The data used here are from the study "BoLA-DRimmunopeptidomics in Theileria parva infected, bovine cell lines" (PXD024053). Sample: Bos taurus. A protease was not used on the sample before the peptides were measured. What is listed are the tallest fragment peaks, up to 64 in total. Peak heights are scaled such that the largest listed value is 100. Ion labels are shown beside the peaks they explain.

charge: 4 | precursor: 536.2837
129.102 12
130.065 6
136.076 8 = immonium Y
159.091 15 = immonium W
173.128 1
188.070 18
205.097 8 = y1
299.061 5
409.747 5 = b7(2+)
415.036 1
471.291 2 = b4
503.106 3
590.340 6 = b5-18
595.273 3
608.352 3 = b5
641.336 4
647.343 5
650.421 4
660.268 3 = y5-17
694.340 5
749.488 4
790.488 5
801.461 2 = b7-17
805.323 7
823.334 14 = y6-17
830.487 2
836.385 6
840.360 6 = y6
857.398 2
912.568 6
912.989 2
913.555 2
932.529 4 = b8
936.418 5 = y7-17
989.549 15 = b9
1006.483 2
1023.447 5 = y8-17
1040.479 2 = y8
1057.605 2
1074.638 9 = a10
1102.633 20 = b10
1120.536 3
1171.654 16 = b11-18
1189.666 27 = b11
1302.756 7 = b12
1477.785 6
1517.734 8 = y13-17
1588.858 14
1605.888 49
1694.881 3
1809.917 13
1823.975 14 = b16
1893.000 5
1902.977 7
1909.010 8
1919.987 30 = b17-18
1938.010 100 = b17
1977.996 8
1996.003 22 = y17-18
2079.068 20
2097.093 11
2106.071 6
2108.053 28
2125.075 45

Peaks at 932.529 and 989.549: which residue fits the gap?
The step is 57.020; glycine (G) has residue mass 57.021 and matches it.

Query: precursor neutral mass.
2141.106 Da, obtained as 4 × (m/z − 1.00728).

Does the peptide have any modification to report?
No, nothing to report.

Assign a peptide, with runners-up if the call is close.
KDVKHPLNGLSLYRDSNW (0.99)
Further peaks fit a co-eluting peptide: KESYSVYVYKVLK [z=3] - b5 595.273, y5 650.421, b6 694.340, y6 749.488, b7 857.398, y12 1477.785